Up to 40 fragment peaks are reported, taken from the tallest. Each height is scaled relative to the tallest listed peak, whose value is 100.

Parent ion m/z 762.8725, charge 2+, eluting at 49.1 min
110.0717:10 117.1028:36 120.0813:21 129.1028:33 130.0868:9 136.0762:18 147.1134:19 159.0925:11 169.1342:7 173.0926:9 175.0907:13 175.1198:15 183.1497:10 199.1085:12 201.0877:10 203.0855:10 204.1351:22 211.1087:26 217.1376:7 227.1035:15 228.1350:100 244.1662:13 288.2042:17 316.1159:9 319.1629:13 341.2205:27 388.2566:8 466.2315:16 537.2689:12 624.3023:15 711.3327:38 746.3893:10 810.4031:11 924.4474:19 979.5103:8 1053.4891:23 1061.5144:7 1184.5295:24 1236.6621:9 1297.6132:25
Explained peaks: 147.1134 y(1) +K | 204.1351 y(2) +G | 319.1629 y(3) +D | 466.2315 y(4) +F | 537.2689 y(5) +A | 624.3023 y(6) +S | 711.3327 y(7) +S | 810.4031 y(8) +V | 924.4474 y(9) +N | 1053.4891 y(10) +E | 1184.5295 y(11) +M | 1297.6132 y(12) +L | 228.1350 b(2) +VQ | 341.2205 b(3) +L | 129.1028 y(1)-H2O | 130.0868 y(1)-NH3 | 211.1087 b(2)-NH3 | 120.0813 immonium F
First choice: VQLMENVSSAFDGK
Chance of being right: 0.99
Mods: none | Theoretical neutral mass: 1523.7290 Da | Precursor mass error: +1.0 ppm | Bonds covered: 12 of 13 | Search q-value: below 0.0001

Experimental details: The sample was digested using trypsin. The experiment used HCD for fragmentation.